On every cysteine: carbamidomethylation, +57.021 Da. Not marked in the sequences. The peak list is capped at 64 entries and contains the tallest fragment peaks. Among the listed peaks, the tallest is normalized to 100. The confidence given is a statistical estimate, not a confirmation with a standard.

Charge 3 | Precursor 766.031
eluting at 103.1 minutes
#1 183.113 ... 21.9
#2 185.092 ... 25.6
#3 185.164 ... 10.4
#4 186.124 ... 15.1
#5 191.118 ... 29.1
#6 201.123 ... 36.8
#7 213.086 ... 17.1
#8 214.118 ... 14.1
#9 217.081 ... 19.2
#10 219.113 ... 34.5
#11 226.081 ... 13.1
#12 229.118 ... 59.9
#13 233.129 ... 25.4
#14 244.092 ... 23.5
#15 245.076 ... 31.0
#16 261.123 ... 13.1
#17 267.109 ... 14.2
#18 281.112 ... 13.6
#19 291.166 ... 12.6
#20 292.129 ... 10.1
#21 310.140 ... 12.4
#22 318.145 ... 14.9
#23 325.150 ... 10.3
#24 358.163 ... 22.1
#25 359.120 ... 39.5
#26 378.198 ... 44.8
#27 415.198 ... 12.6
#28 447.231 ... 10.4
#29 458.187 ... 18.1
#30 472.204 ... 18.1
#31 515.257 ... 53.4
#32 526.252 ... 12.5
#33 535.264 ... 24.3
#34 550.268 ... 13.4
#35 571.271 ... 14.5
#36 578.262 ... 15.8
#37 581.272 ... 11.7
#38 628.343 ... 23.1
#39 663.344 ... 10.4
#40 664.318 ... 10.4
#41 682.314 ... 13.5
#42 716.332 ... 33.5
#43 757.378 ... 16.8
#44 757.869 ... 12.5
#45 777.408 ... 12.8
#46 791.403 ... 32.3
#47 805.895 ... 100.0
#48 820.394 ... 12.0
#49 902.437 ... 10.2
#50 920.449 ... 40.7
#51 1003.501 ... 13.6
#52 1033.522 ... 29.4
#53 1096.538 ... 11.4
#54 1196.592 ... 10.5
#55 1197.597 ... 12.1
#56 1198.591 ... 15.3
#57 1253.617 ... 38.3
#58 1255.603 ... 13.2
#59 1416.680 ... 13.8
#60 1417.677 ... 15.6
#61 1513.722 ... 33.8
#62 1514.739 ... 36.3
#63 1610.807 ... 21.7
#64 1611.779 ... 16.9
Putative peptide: IDENVDPPYGYIEYLHSGSK
Match confidence: confident, 99%
Could also be: n/a
Molecular formula: C104H150N24O35 | Calculated monoisotopic mass: 2295.0695 Da | Intensity explained: 69% | Backbone bonds with an ion: 16 of 19 | From protein: Bet v I/Major latex protein domain-containing protein (LOC100500325, C6T1D7) | Protein positions: 124-143 | Order taken from the database: I1-D2, G18-K20
Matched peaks:
291.17  y3
378.20  y4
515.26  y5
628.34  y6
791.40  y7
920.45  y8
1033.52  y9
1196.59  y10
1253.62  y11
1416.68  y12
1513.72  y13
757.38  y13(2+)
805.90  y14(2+)
229.12  b2
358.16  b3
472.20  b4
571.27  b5
902.44  y8-H2O
201.12  a2
185.09  int DP-CO
186.12  int NV-CO
213.09  int DP
214.12  int NV
217.08  int DE-CO
226.08  int EN-H2O
233.13  int PY-CO
244.09  int EN
245.08  int DE
261.12  int PY
310.14  int DPP
318.15  int PYG
359.12  int DEN
415.20  int PPYG
458.19  int DENV
578.26  int PPYGY
1197.60  y10 13C
1198.59  y10 13C2
1417.68  y12 13C

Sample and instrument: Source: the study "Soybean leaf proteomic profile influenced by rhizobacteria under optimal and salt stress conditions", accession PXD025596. The biological material was derived from Glycine max. Recorded for this sample: material: leaf; setting: growth chamber, vermiculite; time: 28 days after planting. The peptides result from digestion with trypsin. The instrument used was Q Exactive HF.